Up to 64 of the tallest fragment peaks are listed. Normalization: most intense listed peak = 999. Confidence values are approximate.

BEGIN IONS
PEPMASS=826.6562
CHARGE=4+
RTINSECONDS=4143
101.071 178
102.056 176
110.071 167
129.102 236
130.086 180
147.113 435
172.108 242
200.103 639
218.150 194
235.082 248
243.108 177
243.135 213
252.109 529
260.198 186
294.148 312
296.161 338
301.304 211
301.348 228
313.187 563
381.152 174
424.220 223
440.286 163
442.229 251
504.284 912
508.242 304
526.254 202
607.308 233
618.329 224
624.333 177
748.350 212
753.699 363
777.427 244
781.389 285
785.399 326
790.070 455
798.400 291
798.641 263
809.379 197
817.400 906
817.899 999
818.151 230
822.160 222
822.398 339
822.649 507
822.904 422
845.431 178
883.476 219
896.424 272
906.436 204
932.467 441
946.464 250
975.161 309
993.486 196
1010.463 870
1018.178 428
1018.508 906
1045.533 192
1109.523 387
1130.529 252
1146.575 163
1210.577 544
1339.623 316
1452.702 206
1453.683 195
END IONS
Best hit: NHEAQIQDMRQRHATALEELSEQLEQAK
Match confidence: very likely
Molecular formula: C136H223N45O49S
Theoretical neutral mass: 3302.6062 Da
Backbone bonds with an ion: 8 of 27
Fragment matches: 1018.508: y26^3 M+1, 313.187: internal AQI, 252.109: b2, 822.649: parent-17^4 M+1, 790.070: y20^3, 932.467: y8, 147.113: y1, 1018.178: y26^3, 822.904: parent-17^4 M+2, 753.699: b19^3, 822.398: parent-17^4, 975.161: y25^3, 442.229: internal EAQI, 235.082: b2-17, 129.102: y1-18, 822.160: parent-18^4, 218.150: y2, 130.086: y1-17, 845.431: y7, 101.071: Q immonium, 102.056: E immonium, 381.152: b3, 110.071: H immonium

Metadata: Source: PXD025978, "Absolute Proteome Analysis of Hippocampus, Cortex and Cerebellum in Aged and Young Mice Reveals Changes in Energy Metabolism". The sample was taken from Mus musculus. Sample details: strain: C57BL/10J; extract: SDS lysate, MED FASP LysC and trypsin digest. Proteins were subjected to digestion with trypsin. Fragmentation: HCD; instrument: Q Exactive HF.